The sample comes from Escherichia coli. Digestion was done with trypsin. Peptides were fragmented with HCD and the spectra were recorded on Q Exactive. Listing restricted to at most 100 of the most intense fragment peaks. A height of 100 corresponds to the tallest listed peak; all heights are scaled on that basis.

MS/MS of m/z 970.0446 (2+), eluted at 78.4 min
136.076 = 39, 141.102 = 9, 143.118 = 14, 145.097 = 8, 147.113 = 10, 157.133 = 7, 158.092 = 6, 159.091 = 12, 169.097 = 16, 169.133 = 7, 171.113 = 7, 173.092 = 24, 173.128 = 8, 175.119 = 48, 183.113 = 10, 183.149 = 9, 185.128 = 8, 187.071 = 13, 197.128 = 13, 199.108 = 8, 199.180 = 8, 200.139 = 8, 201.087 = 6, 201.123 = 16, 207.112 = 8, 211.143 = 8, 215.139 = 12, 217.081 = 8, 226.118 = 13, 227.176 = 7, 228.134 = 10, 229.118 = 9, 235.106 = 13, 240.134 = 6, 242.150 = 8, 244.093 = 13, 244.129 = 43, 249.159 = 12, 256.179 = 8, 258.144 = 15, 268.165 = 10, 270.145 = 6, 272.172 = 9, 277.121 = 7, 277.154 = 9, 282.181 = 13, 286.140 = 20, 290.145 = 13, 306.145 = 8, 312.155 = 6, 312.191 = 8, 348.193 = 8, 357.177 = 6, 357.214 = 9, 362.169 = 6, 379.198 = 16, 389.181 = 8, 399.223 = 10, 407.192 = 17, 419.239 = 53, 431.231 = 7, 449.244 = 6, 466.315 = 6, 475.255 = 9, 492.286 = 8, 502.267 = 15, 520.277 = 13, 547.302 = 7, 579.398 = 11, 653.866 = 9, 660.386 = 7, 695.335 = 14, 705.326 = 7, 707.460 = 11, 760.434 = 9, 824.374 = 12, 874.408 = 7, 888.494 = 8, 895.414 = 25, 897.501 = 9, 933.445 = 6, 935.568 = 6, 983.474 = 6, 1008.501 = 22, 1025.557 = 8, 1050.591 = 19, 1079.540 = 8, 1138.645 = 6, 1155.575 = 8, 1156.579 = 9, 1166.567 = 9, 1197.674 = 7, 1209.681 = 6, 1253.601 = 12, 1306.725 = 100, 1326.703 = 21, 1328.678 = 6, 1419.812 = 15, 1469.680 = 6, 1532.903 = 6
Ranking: {"TAAYLLPALQHLLDFPR": "99%"}
Mods: none; Chemical formula: C92H143N23O23; Monoisotopic mass: 1938.0727 Da; Share of listed intensity explained: 43%; Backbone bonds with an ion: 13 of 16; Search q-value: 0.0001; Organism: Escherichia coli; Order not shown by the fragments: T1-A2, L12-D14
Ions assigned: {"175.119": "y1", "272.172": "y2", "419.239": "y3", "760.434": "y6", "897.501": "y7", "1025.557": "y8", "1138.645": "y9", "1209.681": "y10", "1306.725": "y11", "653.866": "y11++", "1419.812": "y12", "1532.903": "y13", "173.092": "b2", "244.129": "b3", "407.192": "b4", "520.277": "b5", "158.092": "y1-NH3", "226.118": "b3-H2O", "389.181": "b4-H2O", "502.267": "b5-H2O", "145.097": "a2", "379.198": "a4", "492.286": "a5", "282.181": "int(LPA)", "306.145": "int(AAY)", "348.193": "int(AYL)", "547.302": "int(PALQH)", "660.386": "int(PALQHL)", "136.076": "immonium Y"}